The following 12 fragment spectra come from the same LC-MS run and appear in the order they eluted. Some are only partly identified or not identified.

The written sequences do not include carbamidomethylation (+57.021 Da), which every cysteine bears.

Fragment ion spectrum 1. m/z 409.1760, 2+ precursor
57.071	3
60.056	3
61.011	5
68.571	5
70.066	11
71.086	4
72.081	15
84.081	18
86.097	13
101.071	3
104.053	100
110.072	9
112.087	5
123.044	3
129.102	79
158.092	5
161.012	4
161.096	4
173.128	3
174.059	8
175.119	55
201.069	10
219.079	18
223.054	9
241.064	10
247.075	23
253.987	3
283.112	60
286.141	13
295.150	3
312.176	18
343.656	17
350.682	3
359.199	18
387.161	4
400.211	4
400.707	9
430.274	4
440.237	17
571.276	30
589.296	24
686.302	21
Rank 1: no reliable match

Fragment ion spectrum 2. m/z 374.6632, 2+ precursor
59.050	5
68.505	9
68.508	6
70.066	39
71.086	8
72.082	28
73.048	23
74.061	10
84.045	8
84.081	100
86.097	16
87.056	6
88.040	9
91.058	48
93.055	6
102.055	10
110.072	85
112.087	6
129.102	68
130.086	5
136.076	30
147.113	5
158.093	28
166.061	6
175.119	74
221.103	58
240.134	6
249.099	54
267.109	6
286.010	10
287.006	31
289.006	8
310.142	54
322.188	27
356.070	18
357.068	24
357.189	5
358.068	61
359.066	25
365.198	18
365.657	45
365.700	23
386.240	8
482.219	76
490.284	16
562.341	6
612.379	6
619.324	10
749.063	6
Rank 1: unknown

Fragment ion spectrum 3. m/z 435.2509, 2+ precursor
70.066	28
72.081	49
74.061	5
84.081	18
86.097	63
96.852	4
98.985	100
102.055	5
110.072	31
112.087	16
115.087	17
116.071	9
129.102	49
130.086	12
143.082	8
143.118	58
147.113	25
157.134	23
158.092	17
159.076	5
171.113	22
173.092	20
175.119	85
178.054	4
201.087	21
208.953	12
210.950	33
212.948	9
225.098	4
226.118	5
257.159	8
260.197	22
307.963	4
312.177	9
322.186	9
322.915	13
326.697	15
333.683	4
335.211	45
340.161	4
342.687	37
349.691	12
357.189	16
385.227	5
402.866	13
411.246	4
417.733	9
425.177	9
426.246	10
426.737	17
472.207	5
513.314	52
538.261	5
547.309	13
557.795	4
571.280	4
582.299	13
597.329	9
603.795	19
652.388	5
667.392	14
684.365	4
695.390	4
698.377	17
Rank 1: AERPQLR, low
Fragment assignments: 175.119 (y1), 513.314 (y4), 257.159 (y4²⁺), 335.211 (y5²⁺), 201.087 (b2), 357.189 (b3), 582.299 (b5), 695.390 (b6), 158.092 (y1-NH3), 652.388 (y5-NH3), 326.697 (y5-NH3²⁺), 340.161 (b3-NH3), 173.092 (a2), 667.392 (a6), 426.246 (precursor-H2O²⁺), 426.737 (precursor-NH3²⁺), 70.066 (immonium P), 86.097 (immonium L/I), 102.055 (immonium E), 112.087 (immonium R-NH3)

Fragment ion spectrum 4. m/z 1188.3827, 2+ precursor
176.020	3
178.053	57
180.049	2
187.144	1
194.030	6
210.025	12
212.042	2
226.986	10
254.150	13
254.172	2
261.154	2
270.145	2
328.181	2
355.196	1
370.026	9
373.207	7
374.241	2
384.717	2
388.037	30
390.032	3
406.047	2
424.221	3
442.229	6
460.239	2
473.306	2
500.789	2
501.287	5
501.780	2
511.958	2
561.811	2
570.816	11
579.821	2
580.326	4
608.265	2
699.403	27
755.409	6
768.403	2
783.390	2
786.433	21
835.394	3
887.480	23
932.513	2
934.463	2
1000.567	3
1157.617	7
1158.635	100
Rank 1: unidentified

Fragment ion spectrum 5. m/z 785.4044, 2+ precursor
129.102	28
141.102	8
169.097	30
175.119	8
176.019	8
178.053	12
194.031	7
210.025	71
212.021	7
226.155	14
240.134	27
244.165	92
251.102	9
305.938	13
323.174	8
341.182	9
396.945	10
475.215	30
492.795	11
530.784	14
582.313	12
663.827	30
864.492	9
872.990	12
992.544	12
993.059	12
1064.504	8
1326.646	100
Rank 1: unassigned

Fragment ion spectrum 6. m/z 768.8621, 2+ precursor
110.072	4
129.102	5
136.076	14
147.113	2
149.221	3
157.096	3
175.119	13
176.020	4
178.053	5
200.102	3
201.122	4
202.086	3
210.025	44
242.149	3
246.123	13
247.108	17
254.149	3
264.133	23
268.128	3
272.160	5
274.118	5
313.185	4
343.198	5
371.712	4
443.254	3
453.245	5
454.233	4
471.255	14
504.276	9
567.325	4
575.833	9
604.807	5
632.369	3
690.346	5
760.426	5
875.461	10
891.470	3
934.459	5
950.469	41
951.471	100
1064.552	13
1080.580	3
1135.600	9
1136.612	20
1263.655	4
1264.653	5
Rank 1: unknown

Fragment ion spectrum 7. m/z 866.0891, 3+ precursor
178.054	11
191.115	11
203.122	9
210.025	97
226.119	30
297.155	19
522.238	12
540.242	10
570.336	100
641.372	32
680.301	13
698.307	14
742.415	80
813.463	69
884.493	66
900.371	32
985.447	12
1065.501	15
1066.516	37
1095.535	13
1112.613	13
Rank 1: no reliable match
Some peaks fit a peptide that may have been co-isolated: ENPQASAPQAADSSQDLAATAPGQLR (3+), giving 540.242 (b5), 570.336 (y5), 641.372 (y6), 698.307 (b7), 813.463 (y8), 884.493 (y9), 1065.501 (b11), 1112.613 (y11)

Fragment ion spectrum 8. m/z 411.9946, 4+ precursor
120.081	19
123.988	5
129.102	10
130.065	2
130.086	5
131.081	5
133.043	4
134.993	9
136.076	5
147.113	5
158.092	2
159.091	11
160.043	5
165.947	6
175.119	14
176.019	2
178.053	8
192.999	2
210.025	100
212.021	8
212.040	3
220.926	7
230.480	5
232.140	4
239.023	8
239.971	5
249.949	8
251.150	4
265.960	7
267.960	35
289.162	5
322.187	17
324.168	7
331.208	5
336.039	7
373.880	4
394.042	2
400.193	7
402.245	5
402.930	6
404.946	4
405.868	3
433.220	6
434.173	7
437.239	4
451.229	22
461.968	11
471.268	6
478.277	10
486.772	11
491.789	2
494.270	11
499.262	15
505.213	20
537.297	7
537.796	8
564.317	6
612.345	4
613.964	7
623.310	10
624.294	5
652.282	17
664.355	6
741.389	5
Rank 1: no confident match
Some peaks fit a peptide that may have been co-isolated: RADGVLEYVGR (3+), giving 175.119 (y1), 232.140 (y2), 331.208 (y3), 400.193 (b4), 494.270 (y4), 499.262 (b5), 612.345 (b6), 623.310 (y5), 741.389 (b7)

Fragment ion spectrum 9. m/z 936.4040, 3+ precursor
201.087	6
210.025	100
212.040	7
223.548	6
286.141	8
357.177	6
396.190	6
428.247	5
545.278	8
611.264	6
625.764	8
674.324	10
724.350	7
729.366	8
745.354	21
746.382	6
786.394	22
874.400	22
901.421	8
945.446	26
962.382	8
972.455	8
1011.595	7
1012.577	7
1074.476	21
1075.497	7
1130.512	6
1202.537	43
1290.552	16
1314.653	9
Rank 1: no reliable match

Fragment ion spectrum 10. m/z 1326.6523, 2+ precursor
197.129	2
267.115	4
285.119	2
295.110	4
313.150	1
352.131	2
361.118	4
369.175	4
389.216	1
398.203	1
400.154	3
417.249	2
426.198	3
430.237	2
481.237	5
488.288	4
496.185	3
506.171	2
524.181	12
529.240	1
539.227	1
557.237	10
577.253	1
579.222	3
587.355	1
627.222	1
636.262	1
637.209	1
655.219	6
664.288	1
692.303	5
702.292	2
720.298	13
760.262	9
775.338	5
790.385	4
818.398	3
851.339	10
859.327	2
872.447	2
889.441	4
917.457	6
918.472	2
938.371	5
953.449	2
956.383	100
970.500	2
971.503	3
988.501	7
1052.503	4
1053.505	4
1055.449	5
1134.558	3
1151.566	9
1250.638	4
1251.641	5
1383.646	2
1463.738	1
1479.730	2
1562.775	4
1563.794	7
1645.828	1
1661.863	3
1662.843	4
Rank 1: none found

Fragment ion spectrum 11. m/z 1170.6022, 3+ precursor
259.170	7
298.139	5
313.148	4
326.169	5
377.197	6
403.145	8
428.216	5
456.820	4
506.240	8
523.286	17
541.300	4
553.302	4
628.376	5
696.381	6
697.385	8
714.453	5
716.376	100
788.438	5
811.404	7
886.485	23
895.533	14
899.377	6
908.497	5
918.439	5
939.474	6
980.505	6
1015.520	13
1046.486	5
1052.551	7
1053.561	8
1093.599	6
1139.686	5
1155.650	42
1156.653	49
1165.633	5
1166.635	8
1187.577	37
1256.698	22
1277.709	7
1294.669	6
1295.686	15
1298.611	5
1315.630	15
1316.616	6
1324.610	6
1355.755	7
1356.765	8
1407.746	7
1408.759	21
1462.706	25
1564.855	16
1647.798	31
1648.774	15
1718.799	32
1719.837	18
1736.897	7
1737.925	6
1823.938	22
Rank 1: no confident match

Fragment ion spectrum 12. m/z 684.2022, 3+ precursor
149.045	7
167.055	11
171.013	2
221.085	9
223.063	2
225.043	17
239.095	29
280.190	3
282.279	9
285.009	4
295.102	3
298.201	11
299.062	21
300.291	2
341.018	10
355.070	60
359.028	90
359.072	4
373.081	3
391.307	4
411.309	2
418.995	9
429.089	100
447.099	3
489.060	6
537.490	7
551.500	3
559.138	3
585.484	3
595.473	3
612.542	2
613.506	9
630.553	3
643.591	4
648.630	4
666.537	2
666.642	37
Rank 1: unknown

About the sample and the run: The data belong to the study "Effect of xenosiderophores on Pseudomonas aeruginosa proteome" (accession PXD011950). The sample derives from Pseudomonas aeruginosa PAO1. Recorded for this sample: strain: PAO1; material: cell lysate; medium: iron-starvation medium. The digesting enzyme was trypsin. MS/MS acquired on Q Exactive.